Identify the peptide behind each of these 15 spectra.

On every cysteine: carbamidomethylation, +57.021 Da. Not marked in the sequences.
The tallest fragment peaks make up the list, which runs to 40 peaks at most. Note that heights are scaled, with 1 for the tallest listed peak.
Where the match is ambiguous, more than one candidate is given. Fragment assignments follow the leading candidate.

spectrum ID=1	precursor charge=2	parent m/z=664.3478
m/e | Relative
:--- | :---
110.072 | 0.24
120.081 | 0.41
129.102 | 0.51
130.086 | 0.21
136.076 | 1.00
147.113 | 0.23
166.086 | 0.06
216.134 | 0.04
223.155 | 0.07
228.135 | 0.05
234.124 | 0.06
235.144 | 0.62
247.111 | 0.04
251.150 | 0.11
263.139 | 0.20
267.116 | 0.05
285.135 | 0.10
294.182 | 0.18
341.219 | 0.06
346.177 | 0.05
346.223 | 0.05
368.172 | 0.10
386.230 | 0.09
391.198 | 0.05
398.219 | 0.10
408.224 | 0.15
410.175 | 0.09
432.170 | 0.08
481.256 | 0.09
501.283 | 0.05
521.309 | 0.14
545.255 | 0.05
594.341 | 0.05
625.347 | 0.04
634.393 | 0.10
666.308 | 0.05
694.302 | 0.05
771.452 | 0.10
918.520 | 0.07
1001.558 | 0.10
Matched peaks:
147.11	y1
294.18	y2
408.22	y3
521.31	y4
634.39	y5
771.45	y6
386.23	y6 2+
918.52	y7
263.14	b2
410.18	b3
694.30	b5
129.10	y1-H2O
130.09	y1-NH3
391.20	y3-NH3
1001.56	y8-CH4SO
346.18	b3-CH4SO
235.14	a2
666.31	a5
223.16	int HL-CO
228.14	int IN
247.11	int VM(+15.99)
251.15	int HL
285.14	int FH
341.22	int LIN
398.22	int FHL
432.17	int M(+15.99)FH
545.26	int M(+15.99)FHL
110.07	H immonium
120.08	F immonium
136.08	Y immonium
Leading candidate: YVM(+15.99)FHLINFK - almost certain
Intensity explained: 90%

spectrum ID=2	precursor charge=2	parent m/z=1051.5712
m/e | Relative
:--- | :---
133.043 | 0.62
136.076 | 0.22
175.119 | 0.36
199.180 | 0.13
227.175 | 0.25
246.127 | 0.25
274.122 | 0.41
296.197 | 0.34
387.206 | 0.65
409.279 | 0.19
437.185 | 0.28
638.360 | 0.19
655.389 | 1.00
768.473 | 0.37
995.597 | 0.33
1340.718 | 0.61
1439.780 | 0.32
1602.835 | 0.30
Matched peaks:
175.12	y1
655.39	y6
768.47	y7
995.60	y9
1340.72	y12
1439.78	y13
1602.84	y14
227.18	b2
387.21	b3
638.36	y6-NH3
199.18	a2
246.13	int LC-CO
274.12	int LC
437.19	int CLY
133.04	C(cam) immonium
136.08	Y immonium
Leading candidate: LLCLYVTEDQVLPQAALR - almost certain
Intensity explained: 92%

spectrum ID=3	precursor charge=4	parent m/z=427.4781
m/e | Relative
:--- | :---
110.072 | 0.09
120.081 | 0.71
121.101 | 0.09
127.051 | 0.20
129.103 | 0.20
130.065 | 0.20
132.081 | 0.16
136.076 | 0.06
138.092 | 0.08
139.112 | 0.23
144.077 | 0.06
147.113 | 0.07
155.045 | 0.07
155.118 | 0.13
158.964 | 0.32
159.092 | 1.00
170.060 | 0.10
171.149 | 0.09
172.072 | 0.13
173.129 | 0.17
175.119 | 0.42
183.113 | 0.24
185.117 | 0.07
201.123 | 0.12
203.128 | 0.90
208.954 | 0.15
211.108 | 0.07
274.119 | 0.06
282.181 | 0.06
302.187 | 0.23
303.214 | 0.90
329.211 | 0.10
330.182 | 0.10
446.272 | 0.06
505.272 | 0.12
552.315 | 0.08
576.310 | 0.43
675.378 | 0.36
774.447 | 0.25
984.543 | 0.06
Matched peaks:
175.12	y1
303.21	y2
505.27	y4
576.31	y5
675.38	y6
774.45	y7
552.32	y10-H2O 2+
211.11	b2-NH3
144.08	int NG-CO
172.07	int NG
173.13	int SI-CO
183.11	int SI-H2O
201.12	int SI
120.08	F immonium
159.09	W immonium
Leading candidate: LNGDWFSIVVASDKR - highly likely
Intensity explained: 56%

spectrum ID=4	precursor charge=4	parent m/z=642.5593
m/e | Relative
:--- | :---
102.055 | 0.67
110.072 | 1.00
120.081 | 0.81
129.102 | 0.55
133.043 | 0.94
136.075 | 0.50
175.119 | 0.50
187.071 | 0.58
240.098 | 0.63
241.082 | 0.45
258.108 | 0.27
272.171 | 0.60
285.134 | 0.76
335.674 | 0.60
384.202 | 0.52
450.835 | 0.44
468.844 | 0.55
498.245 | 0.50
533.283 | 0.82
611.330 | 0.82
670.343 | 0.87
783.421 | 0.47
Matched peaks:
175.12	y1
272.17	y2
533.28	y4
670.34	y5
335.67	y5 2+
783.42	y6
285.13	b2
384.20	b3
498.25	b4
611.33	b5
187.07	int GE
240.10	int EQ-H2O
258.11	int EQ
102.06	E immonium
110.07	H immonium
120.08	F immonium
133.04	C(cam) immonium
Leading candidate: FHVNLLCGEEQEADAALHFNPR - highly likely
Intensity explained: 82%; Source protein: Galectin-7 (Lgals7, P97590)

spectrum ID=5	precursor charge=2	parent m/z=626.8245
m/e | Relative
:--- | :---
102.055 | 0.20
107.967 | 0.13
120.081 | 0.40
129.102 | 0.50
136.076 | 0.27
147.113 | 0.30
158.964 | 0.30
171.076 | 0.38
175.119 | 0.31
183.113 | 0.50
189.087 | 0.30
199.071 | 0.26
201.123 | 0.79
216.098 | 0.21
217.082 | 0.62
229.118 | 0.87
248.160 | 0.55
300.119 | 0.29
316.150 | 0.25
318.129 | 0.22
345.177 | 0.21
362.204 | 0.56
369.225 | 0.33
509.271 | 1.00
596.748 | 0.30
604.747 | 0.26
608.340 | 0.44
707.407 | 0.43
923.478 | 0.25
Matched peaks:
147.11	y1
248.16	y2
362.20	y3
509.27	y4
608.34	y5
707.41	y6
923.48	y8
229.12	b2
129.10	y1-H2O
345.18	y3-NH3
201.12	a2
171.08	int TS-H2O
189.09	int TS
199.07	int DT-H2O
216.10	int NT
217.08	int DT
300.12	int TSE-H2O
316.15	int SEV
318.13	int TSE
102.06	E immonium
120.08	F immonium
Leading candidate: LDTSEVVFNTK - almost certain
Intensity explained: 79%; Source protein: Galectin-7 (Lgals7, P97590)

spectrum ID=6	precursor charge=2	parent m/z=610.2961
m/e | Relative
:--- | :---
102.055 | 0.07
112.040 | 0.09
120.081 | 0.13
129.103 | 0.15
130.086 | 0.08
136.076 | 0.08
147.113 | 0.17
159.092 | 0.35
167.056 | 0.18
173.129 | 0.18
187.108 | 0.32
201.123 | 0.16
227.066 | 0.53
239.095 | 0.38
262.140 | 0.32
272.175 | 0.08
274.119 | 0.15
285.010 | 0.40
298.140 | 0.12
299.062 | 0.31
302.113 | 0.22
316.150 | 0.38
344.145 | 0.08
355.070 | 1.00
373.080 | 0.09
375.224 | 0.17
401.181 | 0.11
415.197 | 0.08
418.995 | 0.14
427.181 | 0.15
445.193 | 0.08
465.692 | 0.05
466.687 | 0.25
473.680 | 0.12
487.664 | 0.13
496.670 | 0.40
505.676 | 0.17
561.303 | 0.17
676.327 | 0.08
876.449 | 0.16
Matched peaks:
147.11	y1
262.14	y2
375.22	y3
561.30	y4
676.33	y5
876.45	y7
344.15	b3
445.19	b4
129.10	y1-H2O
130.09	y1-NH3
227.07	b2-H2O
427.18	b4-H2O
102.06	a1
316.15	a3
401.18	int VDW
415.20	int DWI
159.09	W immonium
Leading candidate: (+42.01)-SDVTVDWIDK - almost certain
Intensity explained: 38%

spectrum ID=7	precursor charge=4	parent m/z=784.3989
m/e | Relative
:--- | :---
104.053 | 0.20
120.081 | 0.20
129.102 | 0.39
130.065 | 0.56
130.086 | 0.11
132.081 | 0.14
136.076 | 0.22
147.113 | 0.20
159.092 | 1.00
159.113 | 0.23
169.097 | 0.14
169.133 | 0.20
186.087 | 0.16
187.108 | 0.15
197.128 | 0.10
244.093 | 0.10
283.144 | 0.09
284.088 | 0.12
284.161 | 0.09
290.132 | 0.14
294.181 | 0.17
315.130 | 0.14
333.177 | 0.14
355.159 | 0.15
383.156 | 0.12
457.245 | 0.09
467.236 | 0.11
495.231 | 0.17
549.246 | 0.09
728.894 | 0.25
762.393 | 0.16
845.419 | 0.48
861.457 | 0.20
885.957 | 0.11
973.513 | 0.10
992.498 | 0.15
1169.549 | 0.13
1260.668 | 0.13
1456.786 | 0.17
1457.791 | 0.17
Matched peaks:
147.11	y1
294.18	y2
457.25	y3
845.42	y7
973.51	y8
1260.67	y11
1456.79	y13
728.89	y13 2+
885.96	y16 2+
495.23	b4
762.39	b7
861.46	b8
992.50	b9
129.10	y1-H2O
130.09	y1-NH3
467.24	a4
159.11	int SV-CO
169.10	int PA
169.13	int PV-CO
186.09	int AN
187.11	int SV
197.13	int PV
244.09	int NE
284.16	int PVS
315.13	int ANE
104.05	M immonium
120.08	F immonium
136.08	Y immonium
159.09	W immonium
1457.79	y13 isotope
Leading candidate: DKNHPAVVMWSVANEPVSSLKPAGYYFK - highly likely
Intensity explained: 78%; Source protein: Beta-glucuronidase (Gusb, P06760)

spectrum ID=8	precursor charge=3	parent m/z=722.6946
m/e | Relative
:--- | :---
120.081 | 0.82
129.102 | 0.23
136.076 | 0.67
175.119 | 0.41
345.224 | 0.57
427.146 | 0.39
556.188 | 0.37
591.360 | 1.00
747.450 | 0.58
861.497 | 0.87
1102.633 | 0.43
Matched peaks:
175.12	y1
345.22	y3
591.36	y5
747.45	y7
861.50	y8
1102.63	y11
427.15	b4-H2O
556.19	b5-H2O
120.08	F immonium
136.08	Y immonium
Leading candidate: EEADEYVDIGALNGVFVLGR - highly likely
Intensity explained: 96%; Source protein: ATP-citrate synthase (Acly, P16638)

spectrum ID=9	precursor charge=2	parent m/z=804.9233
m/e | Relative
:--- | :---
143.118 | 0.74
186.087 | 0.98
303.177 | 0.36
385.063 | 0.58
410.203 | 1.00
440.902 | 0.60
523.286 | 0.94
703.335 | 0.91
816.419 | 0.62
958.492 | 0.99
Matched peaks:
303.18	y2
703.34	y6
816.42	y7
958.49	y9
410.20	b4
523.29	b5
186.09	int AN
Leading candidate: (-17.03)-QIANLQAAIAEAEQR - highly likely
Intensity explained: 75%

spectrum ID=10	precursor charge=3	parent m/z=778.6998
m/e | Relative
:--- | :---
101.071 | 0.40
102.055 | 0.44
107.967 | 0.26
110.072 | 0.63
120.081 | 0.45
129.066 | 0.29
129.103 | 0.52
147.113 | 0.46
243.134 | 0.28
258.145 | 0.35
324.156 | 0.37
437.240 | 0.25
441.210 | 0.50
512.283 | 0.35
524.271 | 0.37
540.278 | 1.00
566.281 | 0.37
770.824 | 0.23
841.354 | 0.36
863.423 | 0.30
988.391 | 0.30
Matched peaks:
147.11	y1
524.27	y4
841.35	y7
988.39	y8
441.21	b4
540.28	b5
863.42	b8
129.10	y1-H2O
258.15	y2-H2O
512.28	a5
243.13	int EL
324.16	int PPE
437.24	int PPEL
566.28	int PPELE
101.07	Q immonium
102.06	E immonium
110.07	H immonium
120.08	F immonium
Leading candidate: TTTHVPPELEQIM(+15.99)DSDTFEK - highly likely
Intensity explained: 91%; Source protein: CAAX prenyl protease (Zmpste24, A6IS04)

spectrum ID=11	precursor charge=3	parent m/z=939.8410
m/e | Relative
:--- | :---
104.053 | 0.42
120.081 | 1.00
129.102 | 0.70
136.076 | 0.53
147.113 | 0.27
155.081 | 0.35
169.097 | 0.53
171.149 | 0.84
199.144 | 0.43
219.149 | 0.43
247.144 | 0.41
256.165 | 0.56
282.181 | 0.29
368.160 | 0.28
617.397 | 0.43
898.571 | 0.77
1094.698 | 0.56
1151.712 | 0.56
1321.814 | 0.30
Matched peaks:
147.11	y1
617.40	y6
898.57	y9
1094.70	y11
1151.71	y12
1321.81	y14
199.14	b2
256.17	b3
129.10	y1-H2O
171.15	a2
155.08	int GP
169.10	int PA
219.15	int FV-CO
247.14	int FV
282.18	int PAI
368.16	int GYF
104.05	M immonium
120.08	F immonium
136.08	Y immonium
Leading candidate: VVGYFVSGCDPAIMGIGPVPAITGALKK - highly likely
Intensity explained: 100%; Source protein: 3-ketoacyl-CoA thiolase, mitochondrial (Acaa2, P13437)

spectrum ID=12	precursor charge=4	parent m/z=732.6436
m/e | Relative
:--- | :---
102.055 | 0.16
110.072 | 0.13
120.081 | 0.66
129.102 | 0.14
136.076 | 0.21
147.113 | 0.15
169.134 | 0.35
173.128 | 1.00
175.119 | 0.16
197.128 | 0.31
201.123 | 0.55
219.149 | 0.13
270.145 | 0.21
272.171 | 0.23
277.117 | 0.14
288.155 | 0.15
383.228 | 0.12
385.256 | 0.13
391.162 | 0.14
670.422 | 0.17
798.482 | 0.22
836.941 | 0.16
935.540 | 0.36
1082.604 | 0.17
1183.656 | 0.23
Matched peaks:
175.12	y1
272.17	y2
385.26	y3
670.42	y6
798.48	y7
935.54	y8
1082.60	y9
1183.66	y10
836.94	y14 2+
201.12	b2
288.16	b3
270.15	b3-H2O
383.23	b4-H2O
173.13	a2
169.13	int PV-CO
197.13	int PV
277.12	int FE
391.16	int FEN
102.06	E immonium
110.07	H immonium
120.08	F immonium
Leading candidate: SLSLSLEETPVVFENVTFHQATILPR - highly likely
Intensity explained: 90%; Source protein: Fatty acid synthase (Fasn, P12785)

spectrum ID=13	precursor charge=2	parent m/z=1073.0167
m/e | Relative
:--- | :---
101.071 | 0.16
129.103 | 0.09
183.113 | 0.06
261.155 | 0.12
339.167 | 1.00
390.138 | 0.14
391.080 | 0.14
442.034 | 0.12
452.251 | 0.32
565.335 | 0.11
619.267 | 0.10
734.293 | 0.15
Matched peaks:
261.16	y2
619.27	y5
734.29	y6
339.17	b3
452.25	b4
565.34	b5
129.10	y1-H2O
183.11	a2
101.07	Q immonium
Leading candidate: (-17.03)-QVQLLAEM(+15.99)CILIDENDNK - highly likely
Intensity explained: 84%; Source protein: Isopentenyl-diphosphate Delta-isomerase 1 (Idi1, O35760)

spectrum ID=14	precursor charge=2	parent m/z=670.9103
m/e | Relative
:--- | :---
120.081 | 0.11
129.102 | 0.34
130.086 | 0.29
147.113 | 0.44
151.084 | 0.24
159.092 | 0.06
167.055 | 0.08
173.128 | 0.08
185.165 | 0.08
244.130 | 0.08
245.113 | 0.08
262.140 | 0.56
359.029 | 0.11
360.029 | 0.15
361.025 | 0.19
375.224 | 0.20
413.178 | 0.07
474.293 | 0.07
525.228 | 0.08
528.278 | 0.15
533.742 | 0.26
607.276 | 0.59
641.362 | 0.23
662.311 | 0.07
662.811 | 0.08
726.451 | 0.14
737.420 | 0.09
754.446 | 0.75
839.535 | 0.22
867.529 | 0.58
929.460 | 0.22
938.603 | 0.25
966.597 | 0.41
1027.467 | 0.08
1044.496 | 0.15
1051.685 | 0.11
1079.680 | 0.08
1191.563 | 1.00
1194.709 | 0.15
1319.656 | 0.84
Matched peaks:
147.11	y1
262.14	y2
375.22	y3
474.29	y4
528.28	b4
641.36	b5
754.45	b6
867.53	b7
966.60	b8
1079.68	b9
1194.71	b10
129.10	y1-H2O
130.09	y1-NH3
244.13	y2-H2O
245.11	y2-NH3
737.42	b6-NH3
726.45	a6
839.54	a7
938.60	a8
1051.69	a9
Leading candidate: RLEEILIVIDK - almost certain
Intensity explained: 54%

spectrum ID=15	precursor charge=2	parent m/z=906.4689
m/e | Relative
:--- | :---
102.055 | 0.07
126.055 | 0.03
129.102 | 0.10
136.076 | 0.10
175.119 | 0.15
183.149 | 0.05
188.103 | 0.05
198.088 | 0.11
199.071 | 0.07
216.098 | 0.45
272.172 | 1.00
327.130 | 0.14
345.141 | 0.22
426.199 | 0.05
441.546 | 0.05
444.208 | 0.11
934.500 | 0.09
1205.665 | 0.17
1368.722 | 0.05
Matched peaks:
175.12	y1
272.17	y2
1205.67	y11
1368.72	y12
216.10	b2
345.14	b3
444.21	b4
198.09	b2-H2O
199.07	b2-NH3
327.13	b3-H2O
426.20	b4-H2O
188.10	a2
102.06	E immonium
136.08	Y immonium
Leading candidate: NTEVYPILSSALHDPR - highly likely
Intensity explained: 90%

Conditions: The sample was taken from Rattus norvegicus. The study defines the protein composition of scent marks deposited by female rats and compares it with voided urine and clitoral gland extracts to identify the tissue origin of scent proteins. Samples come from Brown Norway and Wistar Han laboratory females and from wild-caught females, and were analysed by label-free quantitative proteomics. The proteins underwent trypsin digestion.